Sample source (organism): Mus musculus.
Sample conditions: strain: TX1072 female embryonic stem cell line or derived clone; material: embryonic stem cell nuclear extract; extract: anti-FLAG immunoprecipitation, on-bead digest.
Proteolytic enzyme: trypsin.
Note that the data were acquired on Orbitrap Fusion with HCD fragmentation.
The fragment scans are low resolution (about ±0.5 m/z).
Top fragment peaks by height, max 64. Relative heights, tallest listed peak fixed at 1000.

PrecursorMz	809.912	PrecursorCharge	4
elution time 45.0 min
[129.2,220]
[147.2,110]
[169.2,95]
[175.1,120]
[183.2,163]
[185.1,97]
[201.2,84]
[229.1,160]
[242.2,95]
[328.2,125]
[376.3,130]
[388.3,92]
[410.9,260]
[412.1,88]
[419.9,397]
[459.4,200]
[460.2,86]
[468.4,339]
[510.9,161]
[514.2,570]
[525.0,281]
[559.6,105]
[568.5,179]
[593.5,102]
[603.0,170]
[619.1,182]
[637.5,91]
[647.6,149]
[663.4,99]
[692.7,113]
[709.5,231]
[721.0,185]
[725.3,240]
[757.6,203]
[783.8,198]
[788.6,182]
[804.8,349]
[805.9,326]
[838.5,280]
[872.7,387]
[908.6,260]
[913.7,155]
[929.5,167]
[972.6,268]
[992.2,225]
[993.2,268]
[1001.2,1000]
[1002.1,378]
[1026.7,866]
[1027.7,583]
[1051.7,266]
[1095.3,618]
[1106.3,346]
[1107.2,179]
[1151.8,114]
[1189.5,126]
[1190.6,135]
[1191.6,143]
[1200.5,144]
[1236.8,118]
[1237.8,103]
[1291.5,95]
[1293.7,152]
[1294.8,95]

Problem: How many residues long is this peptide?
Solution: 31 residues.

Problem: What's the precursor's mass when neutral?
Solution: 3235.619 Da. Working: subtract the proton mass 1.00728 from the m/z, then multiply by 4.

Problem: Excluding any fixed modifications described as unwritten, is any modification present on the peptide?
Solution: None to report.

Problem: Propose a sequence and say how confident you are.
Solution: HRTLENSPISSCDTSDAEGPLPVNSAAVLKK (prob. 0.99)

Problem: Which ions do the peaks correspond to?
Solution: 147.2: y1; 388.3: y3; 929.5: y9; 1026.7: y10; 514.2: y10++; 1236.8: y12; 1293.7: y13; 647.6: y13++; 804.8: y16++; 1051.7: y21++; 1095.3: y22++; 1151.8: y23++; 1200.5: y24++; 637.5: b5; 376.3: b6++; 838.5: b7; 419.9: b7++; 468.4: b8++; 525.0: b9++; 568.5: b10++; 663.4: b12++; 721.0: b13++; 872.7: b16++; 972.6: b18++; 1001.2: b19++; 1106.3: b21++; 1027.7: y10 13C; 1237.8: y12 13C; 1294.8: y13 13C

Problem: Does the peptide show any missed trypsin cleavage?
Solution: The count is 2, after R2 and K30.

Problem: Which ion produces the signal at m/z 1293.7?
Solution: m/z 1293.7 corresponds to y13, i.e. the last 13 residues (GPLPVNSAAVLKK), charge 1+.